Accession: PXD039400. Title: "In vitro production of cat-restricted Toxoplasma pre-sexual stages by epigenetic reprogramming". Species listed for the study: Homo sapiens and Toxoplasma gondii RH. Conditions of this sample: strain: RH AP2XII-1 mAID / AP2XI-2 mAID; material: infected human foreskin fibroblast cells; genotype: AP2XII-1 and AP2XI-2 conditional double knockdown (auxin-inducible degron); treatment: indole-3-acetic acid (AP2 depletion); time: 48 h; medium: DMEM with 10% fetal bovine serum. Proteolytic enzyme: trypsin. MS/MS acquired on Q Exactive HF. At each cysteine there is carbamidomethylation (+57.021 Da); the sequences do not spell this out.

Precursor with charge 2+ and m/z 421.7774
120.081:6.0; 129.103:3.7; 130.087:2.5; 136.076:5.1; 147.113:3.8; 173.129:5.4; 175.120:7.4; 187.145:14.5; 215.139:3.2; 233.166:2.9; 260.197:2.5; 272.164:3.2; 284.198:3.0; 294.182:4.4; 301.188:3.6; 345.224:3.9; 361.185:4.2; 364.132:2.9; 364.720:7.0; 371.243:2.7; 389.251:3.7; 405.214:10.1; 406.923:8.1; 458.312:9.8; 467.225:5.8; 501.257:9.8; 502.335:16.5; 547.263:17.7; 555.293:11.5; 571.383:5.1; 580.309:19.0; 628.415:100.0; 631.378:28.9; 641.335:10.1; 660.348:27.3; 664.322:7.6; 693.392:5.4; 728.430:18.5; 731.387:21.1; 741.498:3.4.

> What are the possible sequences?
TLGLIVAR, 99%

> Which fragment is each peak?
175.12 is y1, 345.22 is y3, 458.31 is y4, 628.42 is y6, 741.50 is y7, 215.14 is b2, 272.16 is b3, 187.15 is a2, 284.20 is internal-LGL

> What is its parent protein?
U6 snRNA-associated Sm family protein (BN1205_033770, B9PSC9, Toxoplasma gondii), residues 67 to 74.